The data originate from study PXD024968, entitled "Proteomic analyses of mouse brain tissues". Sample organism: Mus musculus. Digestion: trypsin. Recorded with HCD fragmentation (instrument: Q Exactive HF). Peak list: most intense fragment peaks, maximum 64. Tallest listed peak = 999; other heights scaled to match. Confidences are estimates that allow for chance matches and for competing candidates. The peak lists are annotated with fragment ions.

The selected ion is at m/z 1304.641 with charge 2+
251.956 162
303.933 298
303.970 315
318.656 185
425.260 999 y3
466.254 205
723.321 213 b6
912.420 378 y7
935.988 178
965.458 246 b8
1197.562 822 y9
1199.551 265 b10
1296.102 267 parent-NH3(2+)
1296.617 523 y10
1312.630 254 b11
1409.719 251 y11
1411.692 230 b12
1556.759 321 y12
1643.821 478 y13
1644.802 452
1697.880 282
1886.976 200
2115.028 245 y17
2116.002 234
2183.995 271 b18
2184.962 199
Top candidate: GIWHNDNKSFLVWVNEEDHLR - good, 90%
Modified residues: none
Elemental formula: C118H170N34O34
Share of listed intensity explained: 68%
Taxon: Mus musculus
Neutral mass: 2607.267 Da